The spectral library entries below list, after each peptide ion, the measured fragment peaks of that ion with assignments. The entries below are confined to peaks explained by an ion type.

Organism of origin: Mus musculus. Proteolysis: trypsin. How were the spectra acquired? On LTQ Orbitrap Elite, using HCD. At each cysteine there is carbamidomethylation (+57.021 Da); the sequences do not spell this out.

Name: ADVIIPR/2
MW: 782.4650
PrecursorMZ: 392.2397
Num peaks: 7
86.10 57 L/I immonium
175.12 38 y1+
187.07 19 b2+
272.17 25 y2+
385.26 61 y3+
498.34 100 y4+
597.41 34 y5+
Confidence in the match: very strong, 99%

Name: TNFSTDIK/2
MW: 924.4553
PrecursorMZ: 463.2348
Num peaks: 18
120.08 17 F immonium
129.10 17 y1-H2O+
130.09 7 y1-NH3+
147.11 21 y1+
188.10 10 a2+
198.09 8 b2-H2O+
199.07 14 b2-NH3+
216.10 81 b2+
260.20 62 y2+
363.17 9 b3+
433.17 9 b4-NH3+
451.18 9 int. FSTD
454.73 9 precursor-NH3++
476.27 28 y4+
563.30 57 y5+
710.37 100 y6+
807.39 17 y7-NH3+
824.42 13 y7+
Confidence in the match: very strong, 99%